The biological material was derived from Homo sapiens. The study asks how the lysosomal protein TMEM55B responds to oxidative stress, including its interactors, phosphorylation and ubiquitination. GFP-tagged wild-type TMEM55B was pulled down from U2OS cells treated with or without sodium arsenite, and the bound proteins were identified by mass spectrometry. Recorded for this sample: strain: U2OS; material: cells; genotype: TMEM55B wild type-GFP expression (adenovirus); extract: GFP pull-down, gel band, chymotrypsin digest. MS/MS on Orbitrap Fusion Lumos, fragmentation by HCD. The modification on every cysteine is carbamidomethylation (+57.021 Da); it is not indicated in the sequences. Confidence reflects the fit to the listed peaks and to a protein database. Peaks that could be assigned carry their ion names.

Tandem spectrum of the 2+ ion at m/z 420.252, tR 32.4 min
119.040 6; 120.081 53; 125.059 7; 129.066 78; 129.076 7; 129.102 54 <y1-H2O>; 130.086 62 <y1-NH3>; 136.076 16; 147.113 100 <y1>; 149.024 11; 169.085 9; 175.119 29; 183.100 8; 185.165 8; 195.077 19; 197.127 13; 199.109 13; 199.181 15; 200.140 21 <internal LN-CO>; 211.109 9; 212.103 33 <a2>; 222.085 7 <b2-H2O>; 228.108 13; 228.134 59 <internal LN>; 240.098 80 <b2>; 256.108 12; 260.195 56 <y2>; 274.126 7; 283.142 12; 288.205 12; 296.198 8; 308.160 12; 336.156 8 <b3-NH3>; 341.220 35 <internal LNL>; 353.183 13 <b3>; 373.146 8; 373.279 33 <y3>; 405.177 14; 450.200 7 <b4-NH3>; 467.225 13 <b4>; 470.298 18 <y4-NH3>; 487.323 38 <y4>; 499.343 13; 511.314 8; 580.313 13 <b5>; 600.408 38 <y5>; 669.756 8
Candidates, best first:
- [-17.0265]-QQLNLLK [99%]
PTMs: cyclisation to pyroglutamate on the N-terminus
Share of listed intensity explained: 62%
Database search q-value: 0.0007
Species: Homo sapiens
Precursor neutral mass: 838.489 Da
Order not fixed by the main ion series: Q1-Q2